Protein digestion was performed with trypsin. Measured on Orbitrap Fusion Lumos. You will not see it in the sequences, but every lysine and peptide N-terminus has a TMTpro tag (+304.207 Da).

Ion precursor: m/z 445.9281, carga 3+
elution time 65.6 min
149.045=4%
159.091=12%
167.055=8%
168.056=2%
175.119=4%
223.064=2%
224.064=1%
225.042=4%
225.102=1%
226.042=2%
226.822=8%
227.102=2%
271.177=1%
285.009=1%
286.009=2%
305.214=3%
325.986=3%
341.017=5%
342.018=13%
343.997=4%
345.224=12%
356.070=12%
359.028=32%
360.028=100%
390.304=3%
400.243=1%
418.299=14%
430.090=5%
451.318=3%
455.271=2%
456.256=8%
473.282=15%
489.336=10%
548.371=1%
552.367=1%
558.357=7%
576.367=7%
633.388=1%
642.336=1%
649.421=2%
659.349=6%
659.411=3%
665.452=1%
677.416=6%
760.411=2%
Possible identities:
- LASTWQGIR - secure
Modifications: only the fixed ones | Molecular formula: C54[13C]7H99N15[15N]2O16 | Monoisotopic mass: 1334.7631 Da | Explained intensity: 33% | Bonds covered: 7 of 8 | Measured neutral mass: 1334.762 Da | Order not shown by the fragments: G7-I8
Annotated peaks: y1+ 175.119, y3+ 345.224, y4+ 473.282, y6+ 760.411, b1+ 418.299, b2+ 489.336, b3+ 576.367, b4+ 677.416, y2-NH3+ 271.177, y4-H2O+ 455.271, y4-NH3+ 456.256, y5-NH3+ 642.336, b3-H2O+ 558.357, a1+ 390.304, a3+ 548.371, a4+ 649.421, immonium W 159.091, intact tag 305.214